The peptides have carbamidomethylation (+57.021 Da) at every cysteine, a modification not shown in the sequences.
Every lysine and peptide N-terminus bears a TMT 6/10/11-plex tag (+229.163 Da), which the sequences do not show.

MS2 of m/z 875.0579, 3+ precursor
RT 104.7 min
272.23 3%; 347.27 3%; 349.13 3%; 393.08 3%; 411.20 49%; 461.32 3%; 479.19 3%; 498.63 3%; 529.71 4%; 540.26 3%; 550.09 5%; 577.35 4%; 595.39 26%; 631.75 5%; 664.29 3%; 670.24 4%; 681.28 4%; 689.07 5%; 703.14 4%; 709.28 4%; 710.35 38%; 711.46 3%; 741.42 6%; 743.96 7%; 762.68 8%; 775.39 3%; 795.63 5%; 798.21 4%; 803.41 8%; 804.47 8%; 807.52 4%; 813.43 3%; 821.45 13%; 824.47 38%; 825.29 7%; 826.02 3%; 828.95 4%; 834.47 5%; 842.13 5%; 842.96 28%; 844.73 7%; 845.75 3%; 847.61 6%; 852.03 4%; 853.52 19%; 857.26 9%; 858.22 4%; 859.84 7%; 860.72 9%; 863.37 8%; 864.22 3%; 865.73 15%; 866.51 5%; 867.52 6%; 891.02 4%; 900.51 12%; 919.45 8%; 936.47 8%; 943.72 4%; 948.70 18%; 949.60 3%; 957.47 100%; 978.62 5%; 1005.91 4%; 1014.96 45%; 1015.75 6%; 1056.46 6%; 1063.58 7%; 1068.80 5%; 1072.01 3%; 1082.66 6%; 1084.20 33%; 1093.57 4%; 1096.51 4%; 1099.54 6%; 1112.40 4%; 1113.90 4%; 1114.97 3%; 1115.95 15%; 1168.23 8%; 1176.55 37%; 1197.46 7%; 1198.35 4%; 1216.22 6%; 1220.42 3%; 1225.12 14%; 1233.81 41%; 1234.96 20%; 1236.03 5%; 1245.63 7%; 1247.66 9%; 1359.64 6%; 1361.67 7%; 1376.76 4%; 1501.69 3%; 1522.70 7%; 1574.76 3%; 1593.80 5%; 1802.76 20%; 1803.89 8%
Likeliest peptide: YSDDNPYYNYYDTYERPR
Probability: 99%
Mods: only the fixed ones
Formula: C116[13C]4H160N27[15N]O39
Theoretical neutral mass: 2622.1502 Da
Mass error: +0.6 ppm
Cleavages seen: 12 of 17
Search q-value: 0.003
Protein: Protein-lysine 6-oxidase (Lox, P28301)
Taxon: Mus musculus
Measured neutral mass: 2622.152 Da
Marked peaks:
| m/z | ion |
|---|---|
| 272.23 | y2+ |
| 411.20 | y6++ or y3-NH3+ |
| 540.26 | y4-NH3+ |
| 577.35 | b3-H2O+ |
| 595.39 | b3+ |
| 681.28 | b9++ |
| 689.07 | y10++ |
| 710.35 | b4+ |
| 711.46 | b4+ 13C |
| 803.41 | y6-H2O+ |
| 804.47 | y6-NH3+ |
| 821.45 | y6+ |
| 824.47 | b5+ |
| 825.29 | b5+ 13C |
| 842.96 | y12-H2O++ |
| 852.03 | y12++ |
| 900.51 | y13++ |
| 919.45 | y7-NH3+ |
| 936.47 | y7+ |
| 948.70 | y14-H2O++ |
| 957.47 | y14++ |
| 1014.96 | y15++ |
| 1099.54 | y8+ |
| 1115.95 | y17++ |
| 1176.55 | b16++ |
| 1225.12 | b17++ |
| 1247.66 | b8+ |
| 1361.67 | b9+ |
| 1376.76 | y10+ |
| 1802.76 | b12+ |
| 1803.89 | b12+ 13C |

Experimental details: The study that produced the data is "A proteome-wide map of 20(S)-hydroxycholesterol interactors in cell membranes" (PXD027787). The sample was sourced from Mus musculus. Sample details: strain: NIH3T3; material: cell lysate; extract: biotinylated 20(S)-hydroxycholesterol probe pulldown; method: TMT6plex labelling, real-time search. The digestion used trypsin. Fragmentation mode: CID. Fragments were measured at unit resolution, so match them within 0.5 m/z.